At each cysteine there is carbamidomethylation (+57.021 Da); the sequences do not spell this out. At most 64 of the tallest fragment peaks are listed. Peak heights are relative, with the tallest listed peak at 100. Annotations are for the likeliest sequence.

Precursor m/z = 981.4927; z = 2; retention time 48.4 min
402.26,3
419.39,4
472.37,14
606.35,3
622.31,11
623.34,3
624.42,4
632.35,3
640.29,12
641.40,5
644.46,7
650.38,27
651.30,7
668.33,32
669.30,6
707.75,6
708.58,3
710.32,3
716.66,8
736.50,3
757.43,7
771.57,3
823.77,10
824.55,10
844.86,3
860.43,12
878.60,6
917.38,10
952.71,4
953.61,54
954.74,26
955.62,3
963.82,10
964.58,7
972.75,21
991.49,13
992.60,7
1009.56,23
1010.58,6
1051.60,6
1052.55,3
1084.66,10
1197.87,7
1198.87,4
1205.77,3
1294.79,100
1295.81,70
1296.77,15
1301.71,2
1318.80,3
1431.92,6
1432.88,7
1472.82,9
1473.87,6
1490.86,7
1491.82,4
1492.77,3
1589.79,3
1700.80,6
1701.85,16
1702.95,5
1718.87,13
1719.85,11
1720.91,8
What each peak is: 472.37 is y4, 644.46 is y6 +GD, 757.43 is y7 +L, 953.61 is y9 +PV, 1084.66 is y10 +M, 1197.87 is y11 +L, 1294.79 is y12 +P, 1431.92 is y13 +H, 716.66 is y13 2+, 917.38 is y16 2+ +WSQ, 668.33 is b5, 878.60 is b7 +PL, 1009.56 is b8 +M, 1205.77 is b10 +PV, 1318.80 is b11 +L, 1490.86 is b13 +GD, 1589.79 is b14 +V, 1718.87 is b15 +E, 650.38 is b5-H2O, 860.43 is b7-H2O, 991.49 is b8-H2O, 1301.71 is b11-NH3, 1472.82 is b13-H2O, 1700.80 is b15-H2O, 1701.85 is b15-NH3, 640.29 is a5, 972.75 is parent-H2O 2+, 669.30 is b5 M+1, 954.74 is y9 M+1, 1010.58 is b8 M+1, 1198.87 is y11 M+1, 1295.81 is y12 M+1, 1432.88 is y13 M+1, 1491.82 is b13 M+1, 1702.95 is b15-NH3 M+1, 1719.85 is b15 M+1
Top candidate: EWSQHPLMPVLGDVEPK (near certain, 99%)
Elemental formula: C89H136N22O26S | Calculated mass: 1960.9717 Da | Precursor error: -0.4 ppm | Share of listed intensity explained: 79% | Protein: Uncharacterized protein (Tb11.01.2170, Q383N9) | Position in protein: 95-111 | Neutral mass: 1960.971 Da

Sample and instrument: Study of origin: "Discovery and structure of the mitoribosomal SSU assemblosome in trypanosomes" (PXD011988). Species of origin: Trypanosoma brucei brucei TREU927. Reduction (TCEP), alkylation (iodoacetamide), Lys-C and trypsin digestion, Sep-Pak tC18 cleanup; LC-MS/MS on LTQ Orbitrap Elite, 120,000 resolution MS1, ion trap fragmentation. The sample: strain: TREU927; material: affinity-purified mitoribosomal small subunit assembly intermediate. Digestion: trypsin. The peptides were measured on LTQ Orbitrap Elite. Low-resolution MS/MS; allow 0.5 m/z on fragment masses.